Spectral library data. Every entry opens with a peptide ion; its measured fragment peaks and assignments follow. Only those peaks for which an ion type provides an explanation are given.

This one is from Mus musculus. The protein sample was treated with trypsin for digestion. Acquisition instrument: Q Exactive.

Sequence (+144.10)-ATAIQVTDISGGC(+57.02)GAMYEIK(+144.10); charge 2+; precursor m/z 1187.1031
145.108 13 whole tag
188.150 5 a1
216.146 12 b1
242.149 5 internal IQ
291.214 53 y1
317.194 18 b2
360.235 16 a3
370.221 16 b3-H2O
388.231 100 b3
404.298 31 y2
473.320 18 a4
501.315 48 b4
515.330 6 y3-H2O
533.342 11 y3
601.378 7 a5
629.374 47 b5
696.404 19 y4
728.443 9 b6
827.446 11 y5
944.515 13 b8
955.510 6 y7
1316.610 7 y11
Conf.: high, 99%

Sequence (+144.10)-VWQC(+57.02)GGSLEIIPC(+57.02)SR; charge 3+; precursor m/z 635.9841
145.108 58 whole tag
158.092 14 y1-NH3
159.092 18 imm. W
175.119 67 y1
244.177 11 b1
260.121 13 y4^2+
502.208 19 y4-NH3
519.234 100 y4
558.315 25 b3
632.316 28 y5
745.403 36 y6
832.386 17 b6
874.447 28 y7
901.409 32 b7-H2O
919.421 20 b7
1161.545 17 b9
Conf.: high, 99%